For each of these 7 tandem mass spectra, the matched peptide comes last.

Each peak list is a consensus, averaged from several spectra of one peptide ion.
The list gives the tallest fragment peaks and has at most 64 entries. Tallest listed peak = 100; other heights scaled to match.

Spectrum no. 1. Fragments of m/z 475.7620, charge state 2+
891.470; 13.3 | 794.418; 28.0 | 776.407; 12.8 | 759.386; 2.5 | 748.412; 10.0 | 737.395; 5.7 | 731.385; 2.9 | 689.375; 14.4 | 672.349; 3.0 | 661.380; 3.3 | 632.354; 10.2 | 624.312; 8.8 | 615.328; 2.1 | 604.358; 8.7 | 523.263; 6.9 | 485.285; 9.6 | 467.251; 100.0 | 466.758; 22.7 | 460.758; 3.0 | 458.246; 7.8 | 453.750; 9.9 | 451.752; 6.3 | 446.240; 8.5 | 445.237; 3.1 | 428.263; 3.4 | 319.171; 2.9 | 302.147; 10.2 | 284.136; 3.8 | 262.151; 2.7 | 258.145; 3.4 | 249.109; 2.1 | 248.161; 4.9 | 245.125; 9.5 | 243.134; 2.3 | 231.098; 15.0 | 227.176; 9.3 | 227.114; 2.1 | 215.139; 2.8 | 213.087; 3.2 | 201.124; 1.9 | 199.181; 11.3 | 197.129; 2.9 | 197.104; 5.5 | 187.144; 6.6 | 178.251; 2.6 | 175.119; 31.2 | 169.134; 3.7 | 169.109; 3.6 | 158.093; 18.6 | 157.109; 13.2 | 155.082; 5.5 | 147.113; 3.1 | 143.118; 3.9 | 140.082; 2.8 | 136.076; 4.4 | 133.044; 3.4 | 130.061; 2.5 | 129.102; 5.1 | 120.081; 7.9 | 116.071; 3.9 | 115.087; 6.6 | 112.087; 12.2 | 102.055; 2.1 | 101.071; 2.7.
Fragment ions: 175.119 is y1, 262.151 is y2, 319.171 is y3, 523.263 is y5, 624.312 is y6, 737.395 is y7, 794.418 is y8, 428.263 is b4, 485.285 is b5, 632.354 is b6, 689.375 is b7, 776.407 is b8, 157.109 is y1-H2O, 158.093 is y1-NH3, 245.125 is y2-NH3, 302.147 is y3-NH3, 197.104 is b2-NH3, 615.328 is b6-NH3, 672.349 is b7-NH3, 759.386 is b8-NH3, 604.358 is a6, 661.380 is a7, 748.412 is a8, 466.758 is p-H2O 2+, 467.251 is p-NH3 2+, 187.144 is internal LT-CO, 197.129 is internal LT-H2O, 215.139 is internal LT, 112.087 is imm(R-NH3), 120.081 is imm(F)
Interpretation: RGLTGFGSR (almost certain, 99%)
Elemental formula: C40H67N15O12; From protein: Keratin, type II cuticular Hb5 (KRT85, P78386); Residues: 46-54; Residues whose order the peaks leave open: none

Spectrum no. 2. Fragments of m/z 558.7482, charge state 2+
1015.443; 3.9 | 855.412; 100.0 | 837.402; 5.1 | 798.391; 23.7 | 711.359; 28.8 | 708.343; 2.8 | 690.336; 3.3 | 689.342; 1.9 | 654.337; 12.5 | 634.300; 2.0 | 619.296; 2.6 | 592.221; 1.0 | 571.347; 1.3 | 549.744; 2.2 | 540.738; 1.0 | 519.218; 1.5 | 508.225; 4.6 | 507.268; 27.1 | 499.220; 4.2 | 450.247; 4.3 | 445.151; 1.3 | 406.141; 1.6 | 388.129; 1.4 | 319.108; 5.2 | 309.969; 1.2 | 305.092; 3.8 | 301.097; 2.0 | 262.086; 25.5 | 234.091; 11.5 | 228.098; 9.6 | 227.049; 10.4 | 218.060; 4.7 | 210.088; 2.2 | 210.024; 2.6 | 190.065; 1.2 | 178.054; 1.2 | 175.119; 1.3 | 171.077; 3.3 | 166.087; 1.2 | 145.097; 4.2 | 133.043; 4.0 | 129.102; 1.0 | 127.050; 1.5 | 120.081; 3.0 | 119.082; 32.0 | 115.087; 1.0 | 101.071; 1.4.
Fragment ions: 166.087 is y1, 450.247 is y4, 507.268 is y5, 654.337 is y6, 711.359 is y7, 798.391 is y8, 855.412 is y9, 1015.443 is y10, 508.225 is y10 2+, 262.086 is b2, 319.108 is b3, 406.141 is b4, 837.402 is y9-H2O, 499.220 is y10-H2O 2+, 301.097 is b3-H2O, 388.129 is b4-H2O, 445.151 is b5-H2O, 592.221 is b6-H2O, 234.091 is a2, 549.744 is p-H2O 2+, 190.065 is internal C(cam)G-CO, 218.060 is internal C(cam)G, 305.092 is internal C(cam)GS, 120.081 is imm(F), 133.043 is imm(C(cam))
Interpretation: TC(cam)GSGFGGRAF (almost certain, 99%)
Elemental formula: C47H69N15O15S; From protein: Keratin, type II cuticular Hb1 (KRT81, Q14533); Residues: 2-12; Residues whose order the peaks leave open: G8-A10

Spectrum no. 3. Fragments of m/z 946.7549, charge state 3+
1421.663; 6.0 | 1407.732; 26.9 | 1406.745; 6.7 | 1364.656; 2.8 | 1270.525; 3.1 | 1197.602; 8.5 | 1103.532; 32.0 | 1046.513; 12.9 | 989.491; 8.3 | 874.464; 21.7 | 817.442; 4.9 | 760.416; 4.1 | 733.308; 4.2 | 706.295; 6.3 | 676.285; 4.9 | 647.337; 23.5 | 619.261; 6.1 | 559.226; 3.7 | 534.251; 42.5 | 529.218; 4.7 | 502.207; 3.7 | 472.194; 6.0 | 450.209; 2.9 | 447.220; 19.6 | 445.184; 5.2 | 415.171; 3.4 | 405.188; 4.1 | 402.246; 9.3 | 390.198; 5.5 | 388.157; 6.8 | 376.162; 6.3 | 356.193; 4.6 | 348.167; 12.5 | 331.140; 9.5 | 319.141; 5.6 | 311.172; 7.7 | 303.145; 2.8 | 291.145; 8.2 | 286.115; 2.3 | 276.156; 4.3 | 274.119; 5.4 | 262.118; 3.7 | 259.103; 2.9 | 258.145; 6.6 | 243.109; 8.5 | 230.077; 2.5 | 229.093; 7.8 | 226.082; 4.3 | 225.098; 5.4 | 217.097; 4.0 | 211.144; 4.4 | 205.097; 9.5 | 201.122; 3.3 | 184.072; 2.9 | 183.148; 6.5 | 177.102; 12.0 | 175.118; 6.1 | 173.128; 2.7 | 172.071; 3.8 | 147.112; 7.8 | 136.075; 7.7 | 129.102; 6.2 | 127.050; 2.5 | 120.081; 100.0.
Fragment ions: 147.112 is y1, 276.156 is y2, 390.198 is y3, 447.220 is y4, 534.251 is y5, 647.337 is y6, 760.416 is y7, 817.442 is y8, 874.464 is y9, 989.491 is y10, 1046.513 is y11, 1103.532 is y12, 1364.656 is y15, 1421.663 is y16, 1270.525 is b17, 129.102 is y1-H2O, 258.145 is y2-H2O, 184.072 is b3-H2O, 331.140 is b4-H2O, 388.157 is b5-H2O, 445.184 is b6-H2O, 502.207 is b7-H2O, 559.226 is b8-H2O, 706.295 is b9-H2O, 172.071 is internal GN, 173.128 is internal LS-CO, 177.102 is internal FG-CO, 201.122 is internal LS, 205.097 is internal FG, 229.093 is internal GGGG, 230.077 is internal GGD, 259.103 is internal SGN, 262.118 is internal FGG, 319.141 is internal FGGG, 120.081 is imm(F)
Interpretation: GGSFGGGGFGGGGFGGGFGGGFGGDGGLLSGNEK (highly likely, 90%)
Elemental formula: C124H172N36O42; From protein: Keratin, type I cytoskeletal 10 (KRT10, P13645); Residues: 114-147; Residues whose order the peaks leave open: G1-G17, G20-F22

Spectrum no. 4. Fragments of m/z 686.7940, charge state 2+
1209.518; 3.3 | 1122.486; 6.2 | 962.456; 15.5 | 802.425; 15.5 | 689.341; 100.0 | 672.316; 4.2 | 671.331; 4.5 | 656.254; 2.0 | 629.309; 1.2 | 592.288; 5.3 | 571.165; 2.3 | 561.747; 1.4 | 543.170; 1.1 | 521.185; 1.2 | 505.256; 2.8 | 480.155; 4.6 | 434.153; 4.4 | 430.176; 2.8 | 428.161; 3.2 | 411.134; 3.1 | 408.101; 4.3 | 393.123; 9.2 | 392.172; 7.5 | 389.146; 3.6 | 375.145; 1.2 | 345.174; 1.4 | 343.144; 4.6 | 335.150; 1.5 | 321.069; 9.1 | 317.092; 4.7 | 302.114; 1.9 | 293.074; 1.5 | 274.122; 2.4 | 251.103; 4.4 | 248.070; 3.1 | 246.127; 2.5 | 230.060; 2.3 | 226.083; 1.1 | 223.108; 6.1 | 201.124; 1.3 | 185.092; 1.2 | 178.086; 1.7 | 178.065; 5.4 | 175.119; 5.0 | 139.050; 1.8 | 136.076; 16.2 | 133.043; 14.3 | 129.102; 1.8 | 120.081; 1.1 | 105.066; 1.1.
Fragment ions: 175.119 is y1, 335.150 is y2, 392.172 is y3, 505.256 is y4, 592.288 is y5, 689.341 is y6, 345.174 is y6 2+, 802.425 is y7, 962.456 is y8, 1122.486 is y9, 561.747 is y9 2+, 1209.518 is y10, 251.103 is b2, 411.134 is b3, 571.165 is b4, 375.145 is y3-NH3, 671.331 is y6-H2O, 672.316 is y6-NH3, 393.123 is b3-H2O, 223.108 is a2, 543.170 is a4, 185.092 is internal PS, 201.124 is internal SL, 230.060 is internal SC(cam)-H2O, 246.127 is internal C(cam)L-CO, 248.070 is internal SC(cam), 274.122 is internal C(cam)L, 293.074 is internal C(cam)C(cam)-CO, 321.069 is internal C(cam)C(cam), 408.101 is internal SC(cam)C(cam), 434.153 is internal C(cam)C(cam)L, 521.185 is internal SC(cam)C(cam)L, 133.043 is imm(C(cam)), 136.076 is imm(Y)
Interpretation: YSC(cam)C(cam)LPSLGC(cam)R (almost certain, 99%)
Elemental formula: C55H89N17O18S3; From protein: Keratin, type I cuticular Ha4 (KRT34, O76011); Residues: 3-13; Residues whose order the peaks leave open: none

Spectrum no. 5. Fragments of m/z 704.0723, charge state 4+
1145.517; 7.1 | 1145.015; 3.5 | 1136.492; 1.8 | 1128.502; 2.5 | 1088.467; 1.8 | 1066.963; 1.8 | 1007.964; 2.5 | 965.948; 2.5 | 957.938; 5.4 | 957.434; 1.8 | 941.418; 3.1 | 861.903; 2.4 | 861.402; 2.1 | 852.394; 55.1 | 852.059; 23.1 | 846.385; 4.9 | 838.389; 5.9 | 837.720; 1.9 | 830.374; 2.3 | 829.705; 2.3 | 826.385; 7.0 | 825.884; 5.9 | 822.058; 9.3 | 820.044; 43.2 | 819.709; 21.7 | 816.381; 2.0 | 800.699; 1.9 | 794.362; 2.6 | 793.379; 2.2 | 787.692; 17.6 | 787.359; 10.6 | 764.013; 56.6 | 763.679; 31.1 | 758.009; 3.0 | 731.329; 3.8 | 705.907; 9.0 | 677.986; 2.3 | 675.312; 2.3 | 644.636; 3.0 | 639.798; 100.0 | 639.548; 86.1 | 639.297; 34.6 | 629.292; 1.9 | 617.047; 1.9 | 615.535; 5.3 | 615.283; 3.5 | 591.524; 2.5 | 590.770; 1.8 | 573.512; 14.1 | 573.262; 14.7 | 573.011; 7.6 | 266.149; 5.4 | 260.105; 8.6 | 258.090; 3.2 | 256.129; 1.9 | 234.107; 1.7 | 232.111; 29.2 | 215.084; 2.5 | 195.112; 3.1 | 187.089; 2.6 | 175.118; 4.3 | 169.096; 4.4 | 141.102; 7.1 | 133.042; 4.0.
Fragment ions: 175.118 is y1, 675.312 is y11 2+, 965.948 is y16 2+, 1145.015 is y19 2+, 763.679 is y19 3+, 787.359 is y20 3+, 819.709 is y21 3+, 852.059 is y22 3+, 639.297 is y22 4+, 260.105 is b2, 861.402 is y7-H2O, 793.379 is y13-NH3 2+, 957.434 is y16-NH3 2+, 1136.492 is y19-NH3 2+, 133.042 is a1, 232.111 is a2, 266.149 is internal PPA, 639.548 is y22 4+ iso1, 639.798 is y22 4+ iso2, 764.013 is y19 3+ iso1, 787.692 is y20 3+ iso1, 820.044 is y21 3+ iso1, 852.394 is y22 3+ iso1, 1145.517 is y19 2+ iso1
Interpretation: C(cam)VPPAPC(cam)TPC(cam)APRPRC(cam)GPC(cam)NSFVR (highly likely, 90%)
Elemental formula: C116H185N39O33S5; From protein: Keratin, type I cuticular Ha1 (KRT31, Q15323); Residues: 393-416; Residues whose order the peaks leave open: C1-V2, P6-T8, P9-R13, P14-V23

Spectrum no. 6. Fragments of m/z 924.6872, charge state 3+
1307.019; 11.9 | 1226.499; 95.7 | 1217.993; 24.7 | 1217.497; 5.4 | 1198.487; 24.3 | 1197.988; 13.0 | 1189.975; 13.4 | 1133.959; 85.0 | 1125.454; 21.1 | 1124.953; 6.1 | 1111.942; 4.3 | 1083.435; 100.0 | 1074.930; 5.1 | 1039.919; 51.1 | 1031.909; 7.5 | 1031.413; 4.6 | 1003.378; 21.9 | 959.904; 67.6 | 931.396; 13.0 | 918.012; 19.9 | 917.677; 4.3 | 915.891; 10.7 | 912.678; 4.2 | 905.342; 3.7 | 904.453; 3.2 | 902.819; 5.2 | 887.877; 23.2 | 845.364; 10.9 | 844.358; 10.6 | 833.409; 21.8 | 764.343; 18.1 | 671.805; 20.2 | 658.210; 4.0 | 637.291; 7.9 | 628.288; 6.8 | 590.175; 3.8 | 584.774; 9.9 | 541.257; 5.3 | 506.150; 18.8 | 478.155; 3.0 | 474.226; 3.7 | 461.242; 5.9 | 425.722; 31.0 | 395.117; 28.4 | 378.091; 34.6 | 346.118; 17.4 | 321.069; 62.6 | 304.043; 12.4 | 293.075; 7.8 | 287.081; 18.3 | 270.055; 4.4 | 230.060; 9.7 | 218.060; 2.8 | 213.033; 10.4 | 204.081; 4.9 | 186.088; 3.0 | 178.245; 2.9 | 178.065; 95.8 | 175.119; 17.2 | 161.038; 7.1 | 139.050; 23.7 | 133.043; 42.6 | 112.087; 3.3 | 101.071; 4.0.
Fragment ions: 175.119 is y1, 425.722 is y6 2+, 461.242 is y7 2+, 541.257 is y8 2+, 584.774 is y9 2+, 628.288 is y10 2+, 671.805 is y11 2+, 764.343 is y13 2+, 844.358 is y14 2+, 887.877 is y15 2+, 931.396 is y16 2+, 959.904 is y17 2+, 1039.919 is y18 2+, 1083.435 is y19 2+, 1133.959 is y20 2+, 1197.988 is y21 2+, 1226.499 is y22 2+, 321.069 is b2, 378.091 is b3, 506.150 is b4, 474.226 is y3-NH3, 637.291 is y4-NH3, 833.409 is y6-NH3, 904.453 is y7-NH3, 1031.413 is y18-NH3 2+, 1074.930 is y19-NH3 2+, 1124.953 is y20-H2O 2+, 1125.454 is y20-NH3 2+, 1217.497 is y22-H2O 2+, 1217.993 is y22-NH3 2+, 590.175 is b5-NH3, 133.043 is a1, 293.075 is a2, 478.155 is a4, 186.088 is internal GQ, 218.060 is internal C(cam)G, 346.118 is internal C(cam)GQ, 101.071 is imm(Q), 112.087 is imm(R-NH3), 1031.909 is y18-NH3 2+ iso1, 1198.487 is y21 2+ iso1
Interpretation: C(cam)C(cam)GQTSC(cam)GSSC(cam)GQSSSC(cam)APVYC(cam)RR (almost certain, 99%)
Elemental formula: C102H166N38O41S6; Residues whose order the peaks leave open: G12-Q13, P19-R23

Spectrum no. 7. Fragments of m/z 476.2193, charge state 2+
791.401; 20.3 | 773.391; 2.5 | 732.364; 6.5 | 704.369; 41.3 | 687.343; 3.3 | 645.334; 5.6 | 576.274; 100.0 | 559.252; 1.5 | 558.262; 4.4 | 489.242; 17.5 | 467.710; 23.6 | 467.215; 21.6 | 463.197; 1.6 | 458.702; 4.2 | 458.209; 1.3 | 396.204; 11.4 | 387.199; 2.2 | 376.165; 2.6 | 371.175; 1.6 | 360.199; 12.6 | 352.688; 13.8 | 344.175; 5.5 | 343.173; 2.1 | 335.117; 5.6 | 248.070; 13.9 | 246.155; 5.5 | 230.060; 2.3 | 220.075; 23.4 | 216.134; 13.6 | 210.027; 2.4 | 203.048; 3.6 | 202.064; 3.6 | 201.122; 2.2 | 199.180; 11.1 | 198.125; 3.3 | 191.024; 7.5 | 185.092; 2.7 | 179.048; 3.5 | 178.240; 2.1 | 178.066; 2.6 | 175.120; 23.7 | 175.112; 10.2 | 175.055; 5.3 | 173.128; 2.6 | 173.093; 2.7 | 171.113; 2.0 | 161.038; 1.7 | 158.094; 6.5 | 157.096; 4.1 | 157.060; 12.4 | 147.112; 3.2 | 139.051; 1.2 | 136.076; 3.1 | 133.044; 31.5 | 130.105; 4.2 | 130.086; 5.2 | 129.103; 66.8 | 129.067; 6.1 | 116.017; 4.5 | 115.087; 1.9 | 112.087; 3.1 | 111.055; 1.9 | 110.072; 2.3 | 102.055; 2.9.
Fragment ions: 175.120 is y1, 246.155 is y2, 360.199 is y3, 489.242 is y4, 576.274 is y5, 704.369 is y6, 352.688 is y6 2+, 791.401 is y7, 396.204 is y7 2+, 248.070 is b2, 376.165 is b3, 463.197 is b4, 158.094 is y1-NH3, 343.173 is y3-NH3, 558.262 is y5-H2O, 559.252 is y5-NH3, 687.343 is y6-NH3, 344.175 is y6-NH3 2+, 773.391 is y7-H2O, 387.199 is y7-H2O 2+, 230.060 is b2-H2O, 133.044 is a1, 220.075 is a2, 467.215 is p-H2O 2+, 467.710 is p-NH3 2+, 198.125 is internal SK-H2O, 216.134 is internal SK, 102.055 is imm(E), 112.087 is imm(R-NH3)
Interpretation: C(cam)SKSENAR (almost certain, 99%)
Elemental formula: C35H62N14O15S; Residues whose order the peaks leave open: none

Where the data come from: The sample analysed here came from Homo sapiens. MS/MS fragmentation: HCD.